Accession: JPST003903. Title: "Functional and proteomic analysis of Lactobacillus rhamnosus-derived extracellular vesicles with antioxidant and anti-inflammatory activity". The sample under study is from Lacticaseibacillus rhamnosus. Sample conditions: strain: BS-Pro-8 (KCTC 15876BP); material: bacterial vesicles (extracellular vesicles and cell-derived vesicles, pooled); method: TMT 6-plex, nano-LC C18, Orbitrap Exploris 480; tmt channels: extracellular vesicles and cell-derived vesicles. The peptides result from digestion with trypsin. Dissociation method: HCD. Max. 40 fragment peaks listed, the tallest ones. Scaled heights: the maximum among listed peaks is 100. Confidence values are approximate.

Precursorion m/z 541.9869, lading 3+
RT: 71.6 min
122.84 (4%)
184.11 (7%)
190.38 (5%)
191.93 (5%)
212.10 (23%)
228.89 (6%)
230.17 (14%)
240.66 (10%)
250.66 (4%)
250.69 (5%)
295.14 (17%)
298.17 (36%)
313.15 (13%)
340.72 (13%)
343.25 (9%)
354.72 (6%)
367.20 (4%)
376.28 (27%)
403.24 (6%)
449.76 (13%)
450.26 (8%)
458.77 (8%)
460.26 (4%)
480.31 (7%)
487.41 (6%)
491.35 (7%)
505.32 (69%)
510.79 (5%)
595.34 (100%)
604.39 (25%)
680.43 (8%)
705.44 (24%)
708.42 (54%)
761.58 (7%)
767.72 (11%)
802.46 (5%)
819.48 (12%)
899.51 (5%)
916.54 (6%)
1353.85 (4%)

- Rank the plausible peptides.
  (+229.16)-LHDIPNTVEK(+229.16) 99%

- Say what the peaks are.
  376.28 y1; 505.32 y2; 604.39 y3; 705.44 y4; 819.48 y5; 916.54 y6; 458.77 y6++; 343.25 b1; 480.31 b2; 240.66 b2++; 595.34 b3; 298.17 b3++; 708.42 b4; 354.72 b4++; 403.24 b5++; 460.26 b6++; 510.79 b7++; 802.46 y5-NH3; 899.51 y6-NH3; 449.76 y6-H2O++; 450.26 y6-NH3++; 680.43 a4; 184.11 internal PN-CO; 212.10 internal PN; 295.14 internal PNT-H2O; 313.15 internal PNT; 230.17 tag ion

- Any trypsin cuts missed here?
  None.

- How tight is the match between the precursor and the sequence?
  The error is -0.5 ppm relative to the theoretical m/z of 541.9872.

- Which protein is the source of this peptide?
  Orotidine 5'-phosphate decarboxylase (pyrF, A0AB74ICQ3), residues 62 to 71.

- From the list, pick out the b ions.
  b1, b2, b3, b4, b5, b6 and b7.